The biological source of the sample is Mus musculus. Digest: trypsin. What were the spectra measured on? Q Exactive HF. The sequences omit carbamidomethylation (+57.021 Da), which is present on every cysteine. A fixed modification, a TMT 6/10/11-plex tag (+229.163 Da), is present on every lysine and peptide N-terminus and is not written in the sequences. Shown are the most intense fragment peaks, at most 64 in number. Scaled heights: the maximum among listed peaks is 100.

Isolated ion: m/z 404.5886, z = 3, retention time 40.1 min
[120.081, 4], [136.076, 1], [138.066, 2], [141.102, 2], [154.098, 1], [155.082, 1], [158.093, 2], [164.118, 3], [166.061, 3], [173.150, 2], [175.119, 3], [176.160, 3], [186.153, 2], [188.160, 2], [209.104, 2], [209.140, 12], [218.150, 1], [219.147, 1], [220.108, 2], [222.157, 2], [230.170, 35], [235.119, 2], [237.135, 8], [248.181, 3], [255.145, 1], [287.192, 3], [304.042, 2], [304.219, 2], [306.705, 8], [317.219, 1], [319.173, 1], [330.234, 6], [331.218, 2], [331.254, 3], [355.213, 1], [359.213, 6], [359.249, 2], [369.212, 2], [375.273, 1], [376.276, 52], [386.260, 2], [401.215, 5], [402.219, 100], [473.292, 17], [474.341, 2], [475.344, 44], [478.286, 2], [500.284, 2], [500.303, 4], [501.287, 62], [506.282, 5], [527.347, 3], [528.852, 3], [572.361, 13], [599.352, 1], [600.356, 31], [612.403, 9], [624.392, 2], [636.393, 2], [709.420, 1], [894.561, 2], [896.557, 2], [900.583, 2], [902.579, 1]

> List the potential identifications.
GDVVHVK (high, 99%)

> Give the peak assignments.
y1 = 376.276 | y2 = 475.344 | y3 = 612.403 | y3++ = 306.705 | b1 = 287.192 | b2 = 402.219 | b3 = 501.287 | b4 = 600.356 | b5++ = 369.212 | y1-NH3 = 359.249 | a3 = 473.292 | a4 = 572.361 | VH-CO internal = 209.140 | VH internal = 237.135 | intact tag = 230.170